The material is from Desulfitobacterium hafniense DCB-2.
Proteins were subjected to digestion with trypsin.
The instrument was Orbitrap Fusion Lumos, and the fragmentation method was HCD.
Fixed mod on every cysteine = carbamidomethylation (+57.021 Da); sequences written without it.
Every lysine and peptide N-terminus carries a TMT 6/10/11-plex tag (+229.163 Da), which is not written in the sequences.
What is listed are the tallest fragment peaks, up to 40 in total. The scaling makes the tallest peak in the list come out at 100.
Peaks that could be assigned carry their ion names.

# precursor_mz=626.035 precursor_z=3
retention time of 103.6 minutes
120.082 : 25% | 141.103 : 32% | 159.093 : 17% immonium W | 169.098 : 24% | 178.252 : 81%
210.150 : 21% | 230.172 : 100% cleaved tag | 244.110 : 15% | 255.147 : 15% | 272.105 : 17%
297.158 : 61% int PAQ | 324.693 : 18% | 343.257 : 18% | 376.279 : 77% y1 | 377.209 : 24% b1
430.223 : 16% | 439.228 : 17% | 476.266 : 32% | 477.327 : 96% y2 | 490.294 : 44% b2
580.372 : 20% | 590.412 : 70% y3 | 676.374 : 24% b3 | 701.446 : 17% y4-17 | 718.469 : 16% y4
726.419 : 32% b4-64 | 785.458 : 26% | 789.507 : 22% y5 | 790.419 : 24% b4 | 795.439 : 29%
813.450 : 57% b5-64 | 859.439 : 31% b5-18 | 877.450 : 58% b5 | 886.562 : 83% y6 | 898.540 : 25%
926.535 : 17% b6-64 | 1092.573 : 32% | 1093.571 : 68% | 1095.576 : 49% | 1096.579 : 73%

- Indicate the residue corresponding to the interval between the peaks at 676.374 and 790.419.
  The residue mass of asparagine (N) is 114.043, which matches the gap of 114.045.

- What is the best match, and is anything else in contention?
  M(+15.99)LWNSIPAQLTK (0.99)

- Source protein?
  ATPase (Dhaf_3692, B8FR21), residues 237 to 248.

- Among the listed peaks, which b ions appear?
  b1, b2, b3, b4 and b5.

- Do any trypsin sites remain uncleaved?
  Missed cleavages: none.